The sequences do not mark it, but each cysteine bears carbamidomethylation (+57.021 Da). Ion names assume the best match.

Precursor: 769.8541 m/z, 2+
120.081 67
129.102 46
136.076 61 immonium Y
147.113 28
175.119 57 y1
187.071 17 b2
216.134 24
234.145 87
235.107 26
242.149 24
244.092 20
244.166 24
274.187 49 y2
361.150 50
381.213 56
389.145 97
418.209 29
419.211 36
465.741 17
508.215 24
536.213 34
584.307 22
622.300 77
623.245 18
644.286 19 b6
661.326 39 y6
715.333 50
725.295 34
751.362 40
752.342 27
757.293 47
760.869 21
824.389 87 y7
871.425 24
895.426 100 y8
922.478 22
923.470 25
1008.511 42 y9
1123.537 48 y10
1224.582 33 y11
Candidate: ADQTDLAYNTGDVR
Confidence in the match: 99%
Chemical formula: C63H99N19O26; Calculated monoisotopic mass: 1537.7009 Da; Error: -4.7 ppm; Explained intensity: 34%; Cleavages seen: 9 of 13; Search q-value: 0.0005; Measured neutral mass: 1537.694 Da; Peptide ends: one end was not made by the enzyme; Order not shown by the fragments: A1-D2, N9-D12

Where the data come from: Sample conditions: organism: Synechococcus; treatment: cyanophage infection. Enzymatic digestion was performed using trypsin. Mass spectrometer: Q Exactive. Fragmentation method: HCD.